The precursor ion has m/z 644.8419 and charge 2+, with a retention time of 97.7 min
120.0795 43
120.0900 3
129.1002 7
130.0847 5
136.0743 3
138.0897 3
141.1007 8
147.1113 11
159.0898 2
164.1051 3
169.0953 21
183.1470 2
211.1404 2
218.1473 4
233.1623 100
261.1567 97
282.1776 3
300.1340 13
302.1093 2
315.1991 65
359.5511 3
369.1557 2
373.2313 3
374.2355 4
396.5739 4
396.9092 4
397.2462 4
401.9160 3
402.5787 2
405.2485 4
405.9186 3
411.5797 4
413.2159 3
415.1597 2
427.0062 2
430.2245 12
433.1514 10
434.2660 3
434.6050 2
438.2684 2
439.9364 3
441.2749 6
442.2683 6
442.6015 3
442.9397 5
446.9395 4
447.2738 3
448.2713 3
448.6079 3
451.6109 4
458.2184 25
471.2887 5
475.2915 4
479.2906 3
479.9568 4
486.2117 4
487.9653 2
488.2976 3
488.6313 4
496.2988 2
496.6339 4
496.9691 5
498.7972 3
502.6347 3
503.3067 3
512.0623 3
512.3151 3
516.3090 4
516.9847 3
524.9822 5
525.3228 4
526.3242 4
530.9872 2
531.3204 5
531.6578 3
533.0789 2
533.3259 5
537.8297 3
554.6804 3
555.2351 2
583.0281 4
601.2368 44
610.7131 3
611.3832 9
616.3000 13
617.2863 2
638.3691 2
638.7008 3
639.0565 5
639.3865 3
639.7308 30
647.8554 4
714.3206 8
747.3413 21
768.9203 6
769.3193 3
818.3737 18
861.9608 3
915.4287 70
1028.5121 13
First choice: FLLPAMWDPAK
Posterior probability: 0.99
Error: +0.5 ppm
Matched intensity: 70%
Backbone bonds with an ion: 9 of 10
Precursor neutral mass: 1287.669 Da
Peaks accounted for: 120.0795: imm F; 129.1002: y1-H2O; 130.0847: y1-NH3; 141.1007: int. PA-CO; 147.1113: y1; 159.0898: imm W; 169.0953: int. PA; 183.1470: int. LP-CO; 211.1404: int. LP; 218.1473: y2; 233.1623: a2; 261.1567: b2; 282.1776: int. LPA; 300.1340: int. PAM; 302.1093: int. WD; 315.1991: y3; 374.2355: b3; 413.2159: int. LPAM; 430.2245: y4; 433.1514: int. MWD; 458.2184: y8 2+; 471.2887: b4; 486.2117: int. PAMW; 601.2368: int. PAMWD; 616.3000: y5; 747.3413: y6; 818.3737: y7; 915.4287: y8; 1028.5121: y9

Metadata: Sample conditions: organism: Nicotiana benthamiana. Enzyme: trypsin. How were the spectra acquired? On Orbitrap Exploris 480, using HCD.